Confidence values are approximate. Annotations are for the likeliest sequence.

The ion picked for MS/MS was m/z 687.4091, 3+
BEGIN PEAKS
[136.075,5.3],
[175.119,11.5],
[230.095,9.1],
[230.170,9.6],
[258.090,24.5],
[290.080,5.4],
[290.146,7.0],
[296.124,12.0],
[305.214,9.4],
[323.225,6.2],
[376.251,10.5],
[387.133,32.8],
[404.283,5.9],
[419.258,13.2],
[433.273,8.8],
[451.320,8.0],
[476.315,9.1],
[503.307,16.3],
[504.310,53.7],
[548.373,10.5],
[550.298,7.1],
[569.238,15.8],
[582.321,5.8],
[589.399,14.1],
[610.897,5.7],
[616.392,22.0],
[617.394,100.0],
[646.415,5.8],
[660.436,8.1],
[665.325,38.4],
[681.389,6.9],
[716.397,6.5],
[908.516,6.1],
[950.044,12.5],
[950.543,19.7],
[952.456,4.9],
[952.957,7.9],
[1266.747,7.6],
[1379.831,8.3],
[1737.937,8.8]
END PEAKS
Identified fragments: 451.320 is y1 +K(+304.21); 548.373 is y2 +P; 1266.747 is y8; 1379.831 is y9 +L; 419.258 is b1 +(+304.21)-N; 582.321 is b2 +Y; 681.389 is b3 +V; 908.516 is b5 +LN; 136.075 is imm Y; 305.214 is whole tag
ID: (+304.21)-NYVLNYLATRPK(+304.21)
Confidence: probable, 90%
Also possible: none in contention
Explained intensity: 14%
Bond coverage: 7 of 11
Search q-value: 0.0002
Protein: Exportin-7 (XPO7, Q9UIA9)
Observed mass: 2059.205 Da
Residues the ladder does not order: Y6-R10

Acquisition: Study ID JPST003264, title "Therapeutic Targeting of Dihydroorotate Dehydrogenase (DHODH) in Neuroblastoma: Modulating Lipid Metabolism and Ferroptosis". The sample originates from Homo sapiens. Protein cleavage by trypsin. Instrument: Orbitrap Fusion Lumos (fragmentation by HCD).